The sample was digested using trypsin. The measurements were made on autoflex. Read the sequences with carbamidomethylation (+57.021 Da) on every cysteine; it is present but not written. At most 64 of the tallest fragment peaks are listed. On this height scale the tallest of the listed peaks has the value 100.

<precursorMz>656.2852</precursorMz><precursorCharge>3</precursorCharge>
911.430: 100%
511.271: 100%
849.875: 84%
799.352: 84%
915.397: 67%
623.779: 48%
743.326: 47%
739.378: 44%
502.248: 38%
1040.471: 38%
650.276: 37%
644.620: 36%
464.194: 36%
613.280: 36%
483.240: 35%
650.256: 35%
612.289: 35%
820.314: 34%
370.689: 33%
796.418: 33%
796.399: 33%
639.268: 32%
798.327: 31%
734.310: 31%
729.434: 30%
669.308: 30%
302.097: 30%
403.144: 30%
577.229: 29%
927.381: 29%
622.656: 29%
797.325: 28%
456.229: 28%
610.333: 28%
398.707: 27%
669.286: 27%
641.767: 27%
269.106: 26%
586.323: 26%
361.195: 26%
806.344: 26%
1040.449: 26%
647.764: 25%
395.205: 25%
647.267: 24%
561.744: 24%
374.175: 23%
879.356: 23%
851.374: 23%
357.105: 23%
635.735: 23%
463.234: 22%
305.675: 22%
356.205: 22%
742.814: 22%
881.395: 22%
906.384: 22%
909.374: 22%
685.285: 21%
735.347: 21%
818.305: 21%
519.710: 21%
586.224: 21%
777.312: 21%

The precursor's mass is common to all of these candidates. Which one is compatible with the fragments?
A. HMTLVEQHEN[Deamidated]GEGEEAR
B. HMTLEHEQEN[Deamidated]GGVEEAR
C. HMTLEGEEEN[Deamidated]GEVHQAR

C. Counting the matched b and y ions gives 6 for A, 7 for B and 21 for C.

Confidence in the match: 0.99
Fragment assignments: y4 (511.271), y5 (610.333), y5^2 (305.675), y6 (739.378), y7 (796.399), y7^2 (398.707), y8 (911.430), y8^2 (456.229), y9 (1040.471), y13^2 (742.814), y14^2 (799.352), y15^2 (849.875), y16^2 (915.397), b2 (269.106), b4 (483.240), b5 (612.289), b6 (669.308), b8 (927.381), b8^2 (464.194), b10^2 (586.224), b14^2 (797.325), y3-18 (356.205), y6-18^2 (361.195), y12-18^2 (669.286), y13-17^2 (734.310), y16-18^2 (906.384), b8-18 (909.374), b9-18^2 (519.710), b10-18^2 (577.229), p-18^3 (650.276), int(EN[Deamidated]G) (302.097)